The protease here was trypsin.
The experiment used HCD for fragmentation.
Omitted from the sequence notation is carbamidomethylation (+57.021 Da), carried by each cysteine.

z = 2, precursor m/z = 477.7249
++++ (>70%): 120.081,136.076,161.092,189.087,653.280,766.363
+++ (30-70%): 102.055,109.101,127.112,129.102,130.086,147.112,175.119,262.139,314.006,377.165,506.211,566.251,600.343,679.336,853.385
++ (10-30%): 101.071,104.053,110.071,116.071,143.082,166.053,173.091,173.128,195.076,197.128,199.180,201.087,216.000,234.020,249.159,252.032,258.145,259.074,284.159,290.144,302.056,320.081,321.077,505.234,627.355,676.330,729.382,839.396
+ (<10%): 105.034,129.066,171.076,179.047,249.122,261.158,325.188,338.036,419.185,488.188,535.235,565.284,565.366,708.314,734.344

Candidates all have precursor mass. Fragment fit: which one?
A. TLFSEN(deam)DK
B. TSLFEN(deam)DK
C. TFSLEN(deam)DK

Option B. Matched b and y ions stand at 5 for A, 8 for B and 6 for C.

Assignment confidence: 99%
Fragment assignments: 102.06 is imm E, 120.08 is imm F, 129.10 is y1-H2O+, 130.09 is y1-NH3+, 147.11 is y1+, 161.09 is a2+, 171.08 is b2-H2O+, 189.09 is b2+, 261.16 is internal LF, 262.14 is y2+, 284.16 is b3-H2O+, 377.17 is y3+, 506.21 is y4+, 653.28 is y5+, 766.36 is y6+, 853.39 is y7+